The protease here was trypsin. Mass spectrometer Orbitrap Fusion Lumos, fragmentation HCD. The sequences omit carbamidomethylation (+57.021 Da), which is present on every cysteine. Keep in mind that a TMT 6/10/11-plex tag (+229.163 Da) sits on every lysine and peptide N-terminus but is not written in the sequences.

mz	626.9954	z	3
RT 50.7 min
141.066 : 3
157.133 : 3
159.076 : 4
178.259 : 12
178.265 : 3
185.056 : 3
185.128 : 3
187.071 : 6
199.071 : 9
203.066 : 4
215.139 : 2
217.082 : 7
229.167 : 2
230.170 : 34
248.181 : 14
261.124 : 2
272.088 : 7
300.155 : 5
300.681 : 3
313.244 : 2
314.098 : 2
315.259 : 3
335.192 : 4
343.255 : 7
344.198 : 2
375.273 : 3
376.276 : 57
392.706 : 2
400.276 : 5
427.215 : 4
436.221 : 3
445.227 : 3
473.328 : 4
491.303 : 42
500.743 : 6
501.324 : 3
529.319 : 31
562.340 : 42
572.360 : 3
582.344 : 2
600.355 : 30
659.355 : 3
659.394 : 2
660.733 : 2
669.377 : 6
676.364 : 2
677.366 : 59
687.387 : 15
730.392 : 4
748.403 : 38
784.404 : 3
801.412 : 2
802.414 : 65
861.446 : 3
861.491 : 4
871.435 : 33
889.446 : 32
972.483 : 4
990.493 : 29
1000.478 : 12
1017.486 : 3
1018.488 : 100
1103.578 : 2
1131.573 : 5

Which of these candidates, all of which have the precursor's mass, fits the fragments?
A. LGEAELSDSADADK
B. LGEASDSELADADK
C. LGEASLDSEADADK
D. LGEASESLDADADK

Option B, LGEASDSELADADK.

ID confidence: 0.99
Annotated peaks: int(AS-H2O) (141.066), int(LA-CO) (157.133), int(AS) (159.076), int(SD-H2O) (185.056), int(LA) (185.128), int(GE) (187.071), int(SE-H2O) (199.071), int(SD) (203.066), int(SE) (217.082), cleaved tag (230.170), int(LAD) (300.155), a1 (315.259), b1 (343.255), y1 (376.276), b2 (400.276), y2 (491.303), a3 (501.324), b3 (529.319), y3 (562.340), a4 (572.360), b4-H2O (582.344), b4 (600.355), y4-H2O (659.355), a5 (659.394), b5-H2O (669.377), y4 (677.366), b5 (687.387), y5-H2O (730.392), y5 (748.403), b6-H2O (784.404), b6 (802.414), a7 (861.446), y6 (861.491), b7-H2O (871.435), b7 (889.446), a8 (990.493), b8-H2O (1000.478), b8 (1018.488), a9 (1103.578), b9 (1131.573)